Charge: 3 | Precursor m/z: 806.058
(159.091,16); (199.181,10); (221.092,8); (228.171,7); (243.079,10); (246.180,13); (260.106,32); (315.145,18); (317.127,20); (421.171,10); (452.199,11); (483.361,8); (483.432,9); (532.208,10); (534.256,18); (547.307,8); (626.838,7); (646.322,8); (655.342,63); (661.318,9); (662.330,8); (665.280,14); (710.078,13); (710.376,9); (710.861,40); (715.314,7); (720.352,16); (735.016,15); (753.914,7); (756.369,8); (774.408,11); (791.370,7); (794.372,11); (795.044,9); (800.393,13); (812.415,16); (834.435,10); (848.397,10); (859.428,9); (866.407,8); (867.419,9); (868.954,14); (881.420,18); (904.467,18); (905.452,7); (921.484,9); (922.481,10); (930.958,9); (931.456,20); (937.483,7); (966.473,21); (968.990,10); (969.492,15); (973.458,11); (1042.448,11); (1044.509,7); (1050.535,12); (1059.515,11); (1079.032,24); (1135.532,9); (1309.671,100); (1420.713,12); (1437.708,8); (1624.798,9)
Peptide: MQGYEALWQPGTDHAAIATEVK
Assignment confidence: confident
Elemental formula: C107H162N28O34S
Calculated mass: 2415.1529 Da
Cleavages seen: 10 of 21
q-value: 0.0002
Neutral mass: 2415.152 Da
Order not fixed by the main ion series: M1-Q2, W8-Q9, P10-I17, A18-E20
Marked peaks: 246.180 -> y2, 547.307 -> y5, 1309.671 -> y13, 655.342 -> y13++, 812.415 -> y15++, 868.954 -> y16++, 904.467 -> y17++, 968.990 -> y18++, 1079.032 -> y20++, 260.106 -> b2, 317.127 -> b3, 1135.532 -> b21++, 228.171 -> y2-H2O, 1420.713 -> y14-NH3, 710.861 -> y14-NH3++, 243.079 -> b2-NH3, 221.092 -> int GY, 315.145 -> int WQ, 421.171 -> int GYEA, 159.091 -> Imm-W, 969.492 -> y18++ 13C

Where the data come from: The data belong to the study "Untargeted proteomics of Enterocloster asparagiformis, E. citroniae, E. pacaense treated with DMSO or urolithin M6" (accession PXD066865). Sample conditions: material: cell lysate; treatment: vehicle (DMSO); time: 4 h. The proteins had been digested by trypsin. Mass spectrometer used: Orbitrap Fusion.